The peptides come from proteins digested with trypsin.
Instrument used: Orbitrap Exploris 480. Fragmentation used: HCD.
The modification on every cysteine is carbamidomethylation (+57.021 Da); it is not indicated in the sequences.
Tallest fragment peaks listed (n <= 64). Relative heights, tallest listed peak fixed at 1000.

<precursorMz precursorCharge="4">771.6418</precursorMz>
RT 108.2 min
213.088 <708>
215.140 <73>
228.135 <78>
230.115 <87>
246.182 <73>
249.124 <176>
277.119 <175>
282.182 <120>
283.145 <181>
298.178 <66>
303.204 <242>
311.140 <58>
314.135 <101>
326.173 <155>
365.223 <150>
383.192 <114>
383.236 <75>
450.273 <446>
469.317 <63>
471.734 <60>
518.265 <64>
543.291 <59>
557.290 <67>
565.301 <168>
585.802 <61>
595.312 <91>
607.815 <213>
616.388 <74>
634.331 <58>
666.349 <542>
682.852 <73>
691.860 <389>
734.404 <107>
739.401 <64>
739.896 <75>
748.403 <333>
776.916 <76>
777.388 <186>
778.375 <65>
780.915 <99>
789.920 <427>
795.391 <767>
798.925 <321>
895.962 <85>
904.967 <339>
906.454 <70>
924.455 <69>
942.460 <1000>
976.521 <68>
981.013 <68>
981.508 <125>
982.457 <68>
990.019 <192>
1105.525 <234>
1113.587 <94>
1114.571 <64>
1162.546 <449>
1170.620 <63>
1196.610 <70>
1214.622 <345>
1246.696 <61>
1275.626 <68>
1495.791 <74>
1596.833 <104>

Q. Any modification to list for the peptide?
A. None.

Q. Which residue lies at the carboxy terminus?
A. Lysine, symbol K.

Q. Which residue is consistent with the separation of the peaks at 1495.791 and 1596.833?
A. The spacing comes out at 101.042. That corresponds to threonine (T), residue mass 101.048.

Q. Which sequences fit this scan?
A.
#1 KINLFGESSHTPALTPDLGYFETDFGVK: 0.99

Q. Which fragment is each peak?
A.
internal-PD 213.088
internal-LT 215.140
internal-IN 228.135
y(2) 246.182
internal-FE-CO 249.124
internal-FE 277.119
internal-PAL 282.182
internal-YF-CO 283.145
y(3) 303.204
internal-YF 311.140
internal-TPD 314.135
internal-PDL 326.173
internal-PDLG 383.192
y(4) 450.273
b(4) 469.317
y(8)²⁺ 471.734
b(10)²⁺ 557.290
y(5) 565.301
internal-PALTPD 595.312
b(11)²⁺ 607.815
b(5) 616.388
y(6) 666.349
b(13)-H2O²⁺ 682.852
b(13)²⁺ 691.860
b(14)-H2O²⁺ 739.401
b(14)²⁺ 748.403
y(7)-H2O 777.388
b(15)-H2O²⁺ 789.920
y(7) 795.391
b(15)²⁺ 798.925
b(17)-H2O²⁺ 895.962
b(17)²⁺ 904.967
y(8)-H2O 924.455
y(8) 942.460
b(9) 976.521
b(19)-H2O²⁺ 981.013
b(19)-NH3²⁺ 981.508
b(19)²⁺ 990.019
y(9) 1105.525
y(10) 1162.546
b(11)-H2O 1196.610
b(11) 1214.622
y(11) 1275.626
b(14) 1495.791
b(15) 1596.833

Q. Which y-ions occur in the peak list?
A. y2, y3, y4, y5, y6, y7, y8, y9, y10 and y11.

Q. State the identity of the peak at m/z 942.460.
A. The annotation at m/z 942.460 is y(8), which stands for the last 8 residues (FETDFGVK), charge 1+.